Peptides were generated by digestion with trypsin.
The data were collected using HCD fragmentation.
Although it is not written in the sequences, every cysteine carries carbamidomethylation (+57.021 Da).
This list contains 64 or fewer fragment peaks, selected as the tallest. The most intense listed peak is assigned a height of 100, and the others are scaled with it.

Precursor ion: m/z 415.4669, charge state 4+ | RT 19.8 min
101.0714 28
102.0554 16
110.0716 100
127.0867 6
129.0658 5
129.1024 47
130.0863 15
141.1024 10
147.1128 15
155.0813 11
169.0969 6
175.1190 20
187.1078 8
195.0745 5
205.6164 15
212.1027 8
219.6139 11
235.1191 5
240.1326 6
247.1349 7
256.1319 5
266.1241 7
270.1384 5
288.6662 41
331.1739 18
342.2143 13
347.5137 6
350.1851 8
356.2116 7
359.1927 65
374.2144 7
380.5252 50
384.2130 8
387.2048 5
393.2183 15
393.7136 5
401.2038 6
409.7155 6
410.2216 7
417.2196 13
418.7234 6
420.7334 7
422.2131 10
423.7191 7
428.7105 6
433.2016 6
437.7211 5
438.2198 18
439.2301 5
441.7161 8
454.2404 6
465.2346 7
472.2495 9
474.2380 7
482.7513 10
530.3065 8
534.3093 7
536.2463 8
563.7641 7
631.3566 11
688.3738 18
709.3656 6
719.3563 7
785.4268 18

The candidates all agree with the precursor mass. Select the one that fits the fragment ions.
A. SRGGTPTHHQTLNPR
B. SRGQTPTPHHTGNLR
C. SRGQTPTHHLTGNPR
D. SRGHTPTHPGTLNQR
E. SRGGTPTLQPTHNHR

(D)

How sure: 0.99
Assignments:
imm(H): 110.0716
imm(Q): 101.0714
y1: 175.1190
y7: 785.4268
b4: 438.2198
y6: 688.3738
y7++: 393.2183
y3: 417.2196
b4++: 219.6139
y5: 631.3566
y7-H2O++: 384.2130
y4: 530.3065
b7-H2O: 719.3563
b8-H2O++: 428.7105
b5++: 270.1384
b8++: 437.7211